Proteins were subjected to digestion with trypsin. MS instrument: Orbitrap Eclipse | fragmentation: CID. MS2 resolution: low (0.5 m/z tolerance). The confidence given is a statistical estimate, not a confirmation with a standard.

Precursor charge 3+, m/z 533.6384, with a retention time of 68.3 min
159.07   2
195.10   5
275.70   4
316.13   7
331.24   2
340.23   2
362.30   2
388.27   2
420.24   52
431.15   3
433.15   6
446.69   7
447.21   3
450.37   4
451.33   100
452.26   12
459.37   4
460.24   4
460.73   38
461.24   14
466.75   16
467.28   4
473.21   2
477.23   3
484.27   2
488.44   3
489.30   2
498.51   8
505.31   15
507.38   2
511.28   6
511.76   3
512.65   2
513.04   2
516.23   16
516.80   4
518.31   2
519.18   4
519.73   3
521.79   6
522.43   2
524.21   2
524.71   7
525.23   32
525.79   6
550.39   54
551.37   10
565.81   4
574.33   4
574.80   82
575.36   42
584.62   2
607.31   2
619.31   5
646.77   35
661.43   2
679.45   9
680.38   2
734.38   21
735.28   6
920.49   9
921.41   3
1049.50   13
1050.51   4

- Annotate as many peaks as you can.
  y1 +K(+304.21) 451.33, y2 +V 550.39, y2^2 275.70, y3 +E 679.45, y3^2 340.23, b1 +(+304.21)-G 362.30, b3 +VG 518.31, b5 +TD 734.38, b6 +W 920.49, b6^2 460.73, b7 +E 1049.50, b7^2 525.23, b8^2 +V 574.80, b7-H2O^2 516.23, b8-H2O^2 565.81, Imm-W 159.07, y1 isotope 452.26, y2 isotope 551.37, y3 isotope 680.38, b5 isotope 735.28, b6 isotope 921.41, b7 isotope 1050.51

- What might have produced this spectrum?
  (+304.21)-GVGTDWEVK(+304.21)
Conf.: firm

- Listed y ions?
  y1, y2 and y3.